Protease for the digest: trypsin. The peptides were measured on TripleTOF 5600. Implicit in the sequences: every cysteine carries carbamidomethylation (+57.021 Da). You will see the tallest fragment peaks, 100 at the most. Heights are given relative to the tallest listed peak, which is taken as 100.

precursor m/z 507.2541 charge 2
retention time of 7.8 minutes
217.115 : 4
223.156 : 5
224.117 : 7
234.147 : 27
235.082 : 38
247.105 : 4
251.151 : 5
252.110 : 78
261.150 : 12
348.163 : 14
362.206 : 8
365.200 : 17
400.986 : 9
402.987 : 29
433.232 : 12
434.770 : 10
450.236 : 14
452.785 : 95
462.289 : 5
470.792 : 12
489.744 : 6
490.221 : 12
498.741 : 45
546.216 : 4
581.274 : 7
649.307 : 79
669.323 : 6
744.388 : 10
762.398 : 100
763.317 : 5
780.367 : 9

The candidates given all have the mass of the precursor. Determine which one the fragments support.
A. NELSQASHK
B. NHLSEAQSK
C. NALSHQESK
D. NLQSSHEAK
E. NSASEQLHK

B, sequence NHLSEAQSK.

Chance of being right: 99%
Peak labels:
234.147: y_2
362.206: y_3
433.232: y_4
649.307: y_6
762.398: y_7
450.236: y_8²⁺
252.110: b_2
365.200: b_3
581.274: b_5
780.367: b_7
217.115: y_2-NH3
744.388: y_7-H2O
235.082: b_2-NH3
348.163: b_3-NH3
224.117: a_2
498.741: prec-NH3²⁺
223.156: HL-CO internal
251.151: HL internal